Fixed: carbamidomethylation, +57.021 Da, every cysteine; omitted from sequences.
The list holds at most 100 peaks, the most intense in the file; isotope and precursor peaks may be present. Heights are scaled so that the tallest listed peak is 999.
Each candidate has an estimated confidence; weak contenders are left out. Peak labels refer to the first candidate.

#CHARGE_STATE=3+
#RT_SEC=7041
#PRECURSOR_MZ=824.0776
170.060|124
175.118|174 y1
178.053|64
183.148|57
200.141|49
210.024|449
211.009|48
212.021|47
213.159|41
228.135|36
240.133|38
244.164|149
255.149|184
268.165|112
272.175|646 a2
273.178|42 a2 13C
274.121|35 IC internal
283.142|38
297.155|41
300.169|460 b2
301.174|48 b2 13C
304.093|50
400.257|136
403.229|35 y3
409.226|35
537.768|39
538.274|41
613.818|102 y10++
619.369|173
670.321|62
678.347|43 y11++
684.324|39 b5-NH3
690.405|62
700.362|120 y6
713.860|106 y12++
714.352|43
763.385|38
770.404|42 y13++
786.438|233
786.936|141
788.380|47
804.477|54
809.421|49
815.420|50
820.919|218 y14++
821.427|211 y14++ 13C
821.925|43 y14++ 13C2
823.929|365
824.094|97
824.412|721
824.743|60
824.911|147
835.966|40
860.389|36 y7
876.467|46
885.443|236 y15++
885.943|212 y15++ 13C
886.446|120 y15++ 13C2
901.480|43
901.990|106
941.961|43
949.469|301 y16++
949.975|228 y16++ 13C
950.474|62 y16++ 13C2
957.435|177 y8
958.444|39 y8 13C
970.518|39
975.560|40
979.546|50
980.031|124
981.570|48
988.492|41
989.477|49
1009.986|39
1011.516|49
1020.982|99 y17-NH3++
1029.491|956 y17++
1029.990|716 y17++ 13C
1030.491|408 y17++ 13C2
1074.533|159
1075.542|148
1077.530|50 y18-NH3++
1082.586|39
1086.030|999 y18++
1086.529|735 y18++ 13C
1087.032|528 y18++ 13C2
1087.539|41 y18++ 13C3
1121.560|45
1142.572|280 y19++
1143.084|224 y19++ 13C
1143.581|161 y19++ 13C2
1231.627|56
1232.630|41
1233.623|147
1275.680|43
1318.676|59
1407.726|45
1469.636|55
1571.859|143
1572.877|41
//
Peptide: WLICQETLAERLPCPAEVER, 0.99
Mods: only the fixed ones; Elemental formula: C107H172N30O33S2; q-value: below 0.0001; Source protein: Probable non-ribosomal peptide synthetase (PA2402, Q9I179); Protein positions: 2088-2107; Taxon: Pseudomonas aeruginosa; Observed mass: 2469.211 Da
Probable second peptide in the scan: MGDPLGVMVPAKGEEGVSTLSGVIK (3+), giving 304.093 b3 | 670.321 b7 | 804.477 y8 | 1275.680 y13 | 1571.859 y16

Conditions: This sample is of Pseudomonas aeruginosa PAO1 origin. The sample: strain: PAO1; material: cell lysate; medium: iron-starvation medium. Enzyme used for proteolysis: trypsin. Mass spectrometer used: Q Exactive.